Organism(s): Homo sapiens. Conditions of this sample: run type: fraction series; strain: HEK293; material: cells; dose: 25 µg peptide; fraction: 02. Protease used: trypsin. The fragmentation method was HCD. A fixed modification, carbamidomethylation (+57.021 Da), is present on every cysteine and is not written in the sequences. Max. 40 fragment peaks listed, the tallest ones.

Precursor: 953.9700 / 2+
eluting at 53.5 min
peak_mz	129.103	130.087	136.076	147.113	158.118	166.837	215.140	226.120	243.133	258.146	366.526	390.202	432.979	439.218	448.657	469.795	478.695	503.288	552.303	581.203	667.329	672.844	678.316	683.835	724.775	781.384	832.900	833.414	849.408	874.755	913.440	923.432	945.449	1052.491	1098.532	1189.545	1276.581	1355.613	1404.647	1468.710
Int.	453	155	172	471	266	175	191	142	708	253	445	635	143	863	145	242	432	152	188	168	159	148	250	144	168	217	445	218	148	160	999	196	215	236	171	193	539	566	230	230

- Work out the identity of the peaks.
  y(1)-H2O = 129.103; y(1)-NH3 = 130.087; imm(Y) = 136.076; y(1) = 147.113; a(2) = 215.140; b(2) = 243.133; y(2)-H2O = 258.146; b(3) = 390.202; y(3) = 439.218; b(4) = 503.288; y(4) = 552.303; b(11)++ = 678.316; y(13)++ = 832.900; precursor-NH3++ = 945.449; y(8) = 1052.491; b(9) = 1098.532; y(9) = 1189.545; y(10) = 1276.581; b(11) = 1355.613; y(11) = 1404.647; b(12) = 1468.710

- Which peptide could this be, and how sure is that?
  IEFLQSHENQEIYQ[Deamidated]K
ID confidence: 99%

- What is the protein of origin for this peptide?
  Importin subunit alpha-5 (KPNA1, P52294), residues 481 to 495 (other genes whose proteins hold it: 2).

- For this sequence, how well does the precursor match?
  The deviation from the calculated m/z of 953.9627 is +7.6 ppm.

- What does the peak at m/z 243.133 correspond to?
  m/z 243.133: b(2), the first 2 residues (IE), charge 1+.

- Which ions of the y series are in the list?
  y1, y3, y4, y8, y9, y10, y11 and y13.